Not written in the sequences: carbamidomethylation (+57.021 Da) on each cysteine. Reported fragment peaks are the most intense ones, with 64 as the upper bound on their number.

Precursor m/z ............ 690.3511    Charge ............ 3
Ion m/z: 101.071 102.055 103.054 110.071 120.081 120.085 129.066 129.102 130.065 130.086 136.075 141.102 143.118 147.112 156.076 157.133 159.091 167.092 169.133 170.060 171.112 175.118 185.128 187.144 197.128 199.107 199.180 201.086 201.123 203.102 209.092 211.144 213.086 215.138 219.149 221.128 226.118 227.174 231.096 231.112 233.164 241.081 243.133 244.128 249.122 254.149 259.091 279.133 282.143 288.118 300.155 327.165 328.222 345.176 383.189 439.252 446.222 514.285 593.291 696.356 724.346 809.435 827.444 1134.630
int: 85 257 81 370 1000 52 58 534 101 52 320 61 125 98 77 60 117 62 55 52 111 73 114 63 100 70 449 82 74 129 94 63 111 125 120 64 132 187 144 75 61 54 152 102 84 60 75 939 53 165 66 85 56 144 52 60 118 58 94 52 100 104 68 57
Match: LLTEGIEALEEFTDKTPY
Estimated confidence: more likely than not
Lower-ranked matches: n/a
Neutral mass: 2068.031 Da
Identified fragments: {"279.133": "y2", "724.346": "y6", "227.174": "b2", "328.222": "b3", "514.285": "b5", "827.444": "b8", "439.252": "b4-H2O", "809.435": "b8-H2O", "199.180": "a2", "282.143": "int. EGI-H2O", "288.118": "int. TEG", "300.155": "int. EGI", "327.165": "int. TDK-H2O", "345.176": "int. TDK", "446.222": "int. TDKT", "102.055": "imm E", "120.081": "imm F", "136.075": "imm Y"}

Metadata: The sample was prepared from Brugia malayi. The sample: material: microfilariae; time: microfilariae; treatment: PNGase F deglycosylation in 18O water; extract: total tryptic peptides (no enrichment). Enzyme: trypsin. MS instrument: Q Exactive | fragmentation: HCD.